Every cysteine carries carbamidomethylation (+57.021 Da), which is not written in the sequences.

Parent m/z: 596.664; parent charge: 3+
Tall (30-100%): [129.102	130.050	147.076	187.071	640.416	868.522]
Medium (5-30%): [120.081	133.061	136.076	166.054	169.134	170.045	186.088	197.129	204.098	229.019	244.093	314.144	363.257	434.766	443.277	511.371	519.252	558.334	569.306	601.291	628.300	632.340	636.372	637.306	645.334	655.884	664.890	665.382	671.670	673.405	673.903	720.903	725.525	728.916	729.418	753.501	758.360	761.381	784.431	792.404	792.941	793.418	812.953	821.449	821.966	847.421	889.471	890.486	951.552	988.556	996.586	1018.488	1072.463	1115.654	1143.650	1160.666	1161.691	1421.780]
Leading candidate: KRILELDQFKGQQGQ - firm
Modified residues: none | Molecular formula: C78H130N24O24 | Calculated mass: 1786.9690 Da | Cleavages seen: 11 of 14 | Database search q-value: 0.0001 | Protein's organism: Homo sapiens | Precursor neutral mass: 1786.970 Da | Order not fixed by the main ion series: K1-L4
Peak labels:
- 147.076: y(1)
- 204.098: y(2)
- 645.334: y(6)
- 792.404: y(7)
- 511.371: b(4)
- 640.416: b(5)
- 753.501: b(6)
- 868.522: b(7)
- 434.766: b(7)^2+
- 996.586: b(8)
- 1143.650: b(9)
- 636.372: b(10)^2+
- 664.890: b(11)^2+
- 728.916: b(12)^2+
- 792.941: b(13)^2+
- 821.449: b(14)^2+
- 130.050: y(1)-NH3
- 186.088: y(2)-H2O
- 187.071: y(2)-NH3
- 314.144: y(3)-H2O
- 628.300: y(6)-NH3
- 655.884: b(11)-H2O^2+
- 784.431: b(13)-NH3^2+
- 812.953: b(14)-NH3^2+
- 1115.654: a(9)
- 244.093: int DQ
- 519.252: int DQFK
- 120.081: imm. F
- 729.418: b(12)^2+ isotope

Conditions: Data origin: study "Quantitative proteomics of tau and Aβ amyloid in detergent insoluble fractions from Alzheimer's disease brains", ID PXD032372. The sample derives from Homo sapiens. Conditions of this sample: material: frontal cortex; clinical group: Alzheimer's disease. The digest was prepared with Lys-N. Instrument: Orbitrap Eclipse, HCD.